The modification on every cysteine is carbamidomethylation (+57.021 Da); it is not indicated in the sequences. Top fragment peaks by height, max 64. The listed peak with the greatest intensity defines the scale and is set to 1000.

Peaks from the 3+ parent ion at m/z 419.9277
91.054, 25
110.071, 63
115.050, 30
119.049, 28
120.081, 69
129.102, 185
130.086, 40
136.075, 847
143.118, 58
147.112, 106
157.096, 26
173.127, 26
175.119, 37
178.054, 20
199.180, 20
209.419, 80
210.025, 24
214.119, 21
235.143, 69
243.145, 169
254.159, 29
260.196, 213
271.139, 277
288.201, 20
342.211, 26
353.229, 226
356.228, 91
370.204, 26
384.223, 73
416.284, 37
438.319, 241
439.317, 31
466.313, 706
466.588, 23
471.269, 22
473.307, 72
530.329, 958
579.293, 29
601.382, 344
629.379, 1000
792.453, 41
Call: RPVLYVGGGVIK
Match confidence: 99%
Mods: none
Molecular formula: C59H100N16O14
Calculated mass: 1256.7605 Da
Share of listed intensity explained: 84%
Bond coverage: 9 of 11
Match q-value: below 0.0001
Protein match: Acetolactate synthase (RAM_08560, A0A9R0NT73)
Position in protein: 205-216
Residues whose order the peaks leave open: R1-P2, G9-V10
Fragment assignments: {"internal GG": 115.050, "y1-18": 129.102, "y1-17": 130.086, "Imm-Y": 136.075, "y1": 147.112, "internal VG": 157.096, "internal VGG": 214.119, "b2": 254.159, "y2": 260.196, "internal VGGG": 271.139, "b3": 353.229, "y4": 416.284, "a4": 438.319, "b4": 466.313, "y5": 473.307, "y6": 530.329, "a5": 601.382, "b5": 629.379, "y8": 792.453}

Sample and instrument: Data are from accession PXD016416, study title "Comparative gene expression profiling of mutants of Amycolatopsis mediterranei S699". Biological source: Amycolatopsis mediterranei S699. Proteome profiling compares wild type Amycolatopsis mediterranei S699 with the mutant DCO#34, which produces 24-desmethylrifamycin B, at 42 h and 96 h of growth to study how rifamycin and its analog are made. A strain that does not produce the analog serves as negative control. Experimental condition: material: cells. Digestion of the proteins employed trypsin. The mass spectrometer used for acquisition was Q Exactive.